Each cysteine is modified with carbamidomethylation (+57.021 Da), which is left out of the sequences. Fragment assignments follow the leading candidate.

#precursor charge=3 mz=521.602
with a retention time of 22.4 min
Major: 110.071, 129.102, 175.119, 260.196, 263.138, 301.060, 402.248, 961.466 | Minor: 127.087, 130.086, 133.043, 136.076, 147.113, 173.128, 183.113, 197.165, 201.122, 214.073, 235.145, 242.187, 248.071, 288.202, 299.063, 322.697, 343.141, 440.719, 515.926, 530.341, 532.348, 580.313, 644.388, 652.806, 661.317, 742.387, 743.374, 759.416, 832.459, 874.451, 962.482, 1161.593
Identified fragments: y1 = 175.119; y2 = 288.202; y3 = 402.248; y4 = 530.341; y5 = 644.388; y5(2+) = 322.697; y6 = 759.416; y7 = 874.451; y8 = 961.466; y10 = 1161.593; y11(2+) = 661.317; b2 = 242.187; y6-NH3 = 742.387; y11-NH3(2+) = 652.806; precursor-NH3(3+) = 515.926; imm(C(cam)) = 133.043
Possible identities: {"KICSLSDDNKNLR": 0.99}
Mods: only the fixed ones; Formula: C63H111N21O23S; Calculated monoisotopic mass: 1561.7882 Da; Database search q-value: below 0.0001; From protein: Transmembrane protein 192 (DPMN_075585, A0A9D4BMM9); Organism: Dreissena polymorpha; Stretches of unproven order: K1-I2, S4-L5

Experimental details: The sample originates from Dreissena polymorpha. Digestion enzyme: trypsin. These spectra were measured on Q Exactive.